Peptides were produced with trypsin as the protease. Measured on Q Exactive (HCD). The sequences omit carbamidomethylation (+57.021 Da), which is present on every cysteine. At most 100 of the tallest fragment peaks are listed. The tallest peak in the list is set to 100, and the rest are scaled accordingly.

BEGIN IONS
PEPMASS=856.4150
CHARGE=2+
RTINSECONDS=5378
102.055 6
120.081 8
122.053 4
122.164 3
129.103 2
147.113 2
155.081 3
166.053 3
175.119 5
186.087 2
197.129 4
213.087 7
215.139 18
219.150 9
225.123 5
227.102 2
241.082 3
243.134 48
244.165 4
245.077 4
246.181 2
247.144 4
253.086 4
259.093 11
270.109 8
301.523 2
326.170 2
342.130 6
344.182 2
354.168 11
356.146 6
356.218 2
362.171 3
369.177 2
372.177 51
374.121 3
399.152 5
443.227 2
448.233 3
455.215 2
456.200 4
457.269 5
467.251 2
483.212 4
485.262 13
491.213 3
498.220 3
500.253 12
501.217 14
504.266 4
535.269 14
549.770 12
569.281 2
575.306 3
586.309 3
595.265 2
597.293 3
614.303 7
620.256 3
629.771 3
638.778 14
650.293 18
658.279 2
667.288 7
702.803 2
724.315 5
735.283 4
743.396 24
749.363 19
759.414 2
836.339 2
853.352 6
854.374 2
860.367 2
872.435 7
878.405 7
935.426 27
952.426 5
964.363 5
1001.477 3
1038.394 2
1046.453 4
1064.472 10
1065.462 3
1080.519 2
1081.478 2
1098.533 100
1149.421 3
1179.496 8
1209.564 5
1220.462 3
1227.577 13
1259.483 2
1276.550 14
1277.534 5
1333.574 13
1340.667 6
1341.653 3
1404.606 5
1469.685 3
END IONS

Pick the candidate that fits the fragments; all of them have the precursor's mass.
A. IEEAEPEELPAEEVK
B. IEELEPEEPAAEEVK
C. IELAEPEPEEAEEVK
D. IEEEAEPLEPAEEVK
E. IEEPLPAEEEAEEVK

It is B, IEELEPEEPAAEEVK.

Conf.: firm
Fragment ions: 147.113 is y1, 246.181 is y2, 504.266 is y4, 575.306 is y5, 743.396 is y7, 872.435 is y8, 1001.477 is y9, 1098.533 is y10, 549.770 is y10++, 1227.577 is y11, 1340.667 is y12, 243.134 is b2, 372.177 is b3, 485.262 is b4, 614.303 is b5, 129.103 is y1-H2O, 1080.519 is y10-H2O, 1209.564 is y11-H2O, 225.123 is b2-H2O, 354.168 is b3-H2O, 467.251 is b4-H2O, 215.139 is a2, 344.182 is a3, 457.269 is a4, 586.309 is a5, 227.102 is int. EP, 241.082 is int. EE-H2O, 259.093 is int. EE, 356.146 is int. EPE, 369.177 is int. EPAA, 498.220 is int. PAAEE, 501.217 is int. EELE, 102.055 is immonium E